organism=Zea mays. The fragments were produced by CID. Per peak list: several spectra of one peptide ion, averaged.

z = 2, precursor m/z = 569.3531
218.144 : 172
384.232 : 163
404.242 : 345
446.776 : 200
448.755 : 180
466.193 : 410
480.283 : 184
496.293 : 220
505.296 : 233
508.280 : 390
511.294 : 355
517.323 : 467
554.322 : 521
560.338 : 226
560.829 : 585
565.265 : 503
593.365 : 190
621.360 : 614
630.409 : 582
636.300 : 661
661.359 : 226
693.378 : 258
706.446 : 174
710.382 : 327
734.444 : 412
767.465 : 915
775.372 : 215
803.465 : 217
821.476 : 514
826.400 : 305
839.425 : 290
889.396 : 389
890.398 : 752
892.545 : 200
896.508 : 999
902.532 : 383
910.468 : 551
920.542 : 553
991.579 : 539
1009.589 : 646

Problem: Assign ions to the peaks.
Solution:
  218.144 y2+
  404.242 y4+
  517.323 y5+
  630.409 y6+
  767.465 y7+
  384.232 y7++
  896.508 y8+
  448.755 y8++
  1009.589 y9+
  505.296 y9++
  508.280 b4+
  621.360 b5+
  734.444 b6+
  821.476 b7+
  920.542 b8+
  991.579 b9+
  496.293 b9++
  803.465 b7-H2O+
  902.532 b8-H2O+
  480.283 a4+
  593.365 a5+
  706.446 a6+
  892.545 a8+
  560.338 prec-H2O++
  560.829 prec-NH3++

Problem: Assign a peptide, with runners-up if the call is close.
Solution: KLEHLLSVAK
Probability: 99%
Other candidates: none

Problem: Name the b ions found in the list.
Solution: b4, b5, b6, b7, b8 and b9.